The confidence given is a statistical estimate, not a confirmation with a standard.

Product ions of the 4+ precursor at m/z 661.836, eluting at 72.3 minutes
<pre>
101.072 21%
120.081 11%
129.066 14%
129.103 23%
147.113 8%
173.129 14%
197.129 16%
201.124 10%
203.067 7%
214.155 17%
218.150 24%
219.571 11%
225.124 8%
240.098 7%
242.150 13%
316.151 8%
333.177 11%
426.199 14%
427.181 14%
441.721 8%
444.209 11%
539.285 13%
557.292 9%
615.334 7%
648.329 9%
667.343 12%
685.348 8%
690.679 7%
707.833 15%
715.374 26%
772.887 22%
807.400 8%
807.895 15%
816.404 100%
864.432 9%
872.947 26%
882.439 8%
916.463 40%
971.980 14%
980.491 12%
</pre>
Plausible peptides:
- QISN(deam)LQQSISDAEQRGENALKDAK - 95%
PTMs: deamidation on N4
Formula: C108H182N34O43
Theoretical neutral mass: 2643.3100 Da
Explained intensity: 82%
Bonds covered: 13 of 23
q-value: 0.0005
From protein: Keratin, type II cytoskeletal 1 (KRT1, P04264)
Protein's organism: Homo sapiens
Observed mass: 2643.315 Da
Stretches of unproven order: Q1-I2, S3-N4, A12-E13, Q14-K21
Assigned peaks: a1 at 101.072; y1-H2O at 129.103; y1 at 147.113; y2-NH3 at 201.124; internal-SN(deam) at 203.067; a2 at 214.155; y2 at 218.150; b2-NH3 at 225.124; b2 at 242.150; y3-NH3 at 316.151; y3 at 333.177; b4-H2O at 426.199; b4-NH3 at 427.181; b4 at 444.209; b5-H2O at 539.285; b5 at 557.292; y11++ at 615.334; b6-H2O at 667.343; b6 at 685.348; y13++ at 715.374; y14++ at 772.887; y15-H2O++ at 807.400; y15-NH3++ at 807.895; y15++ at 816.404; y16-NH3++ at 864.432; y16++ at 872.947; b8-H2O at 882.439; y17++ at 916.463; y18-NH3++ at 971.980; y18++ at 980.491

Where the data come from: Organism: Homo sapiens. The sample: material: skin epidermis. The peptides come from proteins digested with trypsin. MS instrument: Q Exactive | fragmentation: HCD.